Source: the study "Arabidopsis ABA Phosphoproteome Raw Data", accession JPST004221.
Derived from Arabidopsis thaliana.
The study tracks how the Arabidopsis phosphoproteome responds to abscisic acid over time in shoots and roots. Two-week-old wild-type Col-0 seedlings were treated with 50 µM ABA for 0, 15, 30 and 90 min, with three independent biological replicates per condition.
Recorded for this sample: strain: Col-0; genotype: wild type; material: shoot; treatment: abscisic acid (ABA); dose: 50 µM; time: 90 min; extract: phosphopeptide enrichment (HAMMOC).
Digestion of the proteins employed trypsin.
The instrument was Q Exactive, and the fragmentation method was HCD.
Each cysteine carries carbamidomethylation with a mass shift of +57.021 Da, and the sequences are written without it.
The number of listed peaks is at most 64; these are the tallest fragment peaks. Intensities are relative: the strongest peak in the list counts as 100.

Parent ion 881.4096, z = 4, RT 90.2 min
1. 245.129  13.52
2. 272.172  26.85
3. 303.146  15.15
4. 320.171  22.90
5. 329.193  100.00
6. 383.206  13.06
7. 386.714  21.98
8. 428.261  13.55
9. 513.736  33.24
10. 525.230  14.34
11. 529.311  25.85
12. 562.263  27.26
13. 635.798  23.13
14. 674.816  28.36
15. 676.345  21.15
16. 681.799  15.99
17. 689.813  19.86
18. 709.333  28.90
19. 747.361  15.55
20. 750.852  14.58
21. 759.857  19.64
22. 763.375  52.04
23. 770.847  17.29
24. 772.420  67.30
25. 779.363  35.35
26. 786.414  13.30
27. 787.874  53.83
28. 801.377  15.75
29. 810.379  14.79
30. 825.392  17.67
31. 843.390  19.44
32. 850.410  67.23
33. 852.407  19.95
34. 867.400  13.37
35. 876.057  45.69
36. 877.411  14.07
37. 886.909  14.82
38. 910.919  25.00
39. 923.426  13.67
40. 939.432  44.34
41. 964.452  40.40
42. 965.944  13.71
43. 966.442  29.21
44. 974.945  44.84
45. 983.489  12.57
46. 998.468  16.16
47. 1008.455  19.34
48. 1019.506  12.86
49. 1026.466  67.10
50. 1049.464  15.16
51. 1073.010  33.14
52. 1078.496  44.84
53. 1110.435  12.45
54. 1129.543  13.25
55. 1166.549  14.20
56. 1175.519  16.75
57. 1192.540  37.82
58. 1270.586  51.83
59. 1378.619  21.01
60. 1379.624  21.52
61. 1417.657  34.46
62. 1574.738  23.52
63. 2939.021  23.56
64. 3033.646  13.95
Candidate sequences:
1. YRPASSYNSPFFTTNSGAPVWNNNSSM(+15.99)TVGPR (prob. 0.99)
Mods: oxidation on M27 | Formula: C154H224N44O50S | Error: +1.0 ppm | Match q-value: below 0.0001 | Neutral mass: 3521.609 Da | Residues whose order the peaks leave open: Y1-R2, P3-Y7, G17-A18, P19-V20, P31-R32
Fragment matches:
245.129 int(PF)
272.172 y2
303.146 b2-NH3
320.171 b2
329.193 y3
383.206 int(PVW)
428.261 y4
513.736 b9++
529.311 y5
562.263 b10++
635.798 b11++
676.345 y6
689.813 y12++
709.333 b12++
750.852 b13-H2O++
759.857 b13++
763.375 y7
779.363 y14-NH3++
786.414 y8-CH4SO
787.874 y14++
801.377 b14-H2O++
810.379 b14++
825.392 b7
843.390 y16-NH3++
850.410 y8
867.400 b15++
886.909 y17-NH3++
910.919 b16++
939.432 b8
964.452 y9
965.944 b18-H2O++
966.442 b18-NH3++
974.945 b18++
998.468 a9
1008.455 b9-H2O
1026.466 b9
1073.010 b20++
1078.496 y10
1175.519 y11-NH3
1192.540 y11
1270.586 b11
1378.619 y12
1379.624 y12 M+1
1417.657 b12
1574.738 y14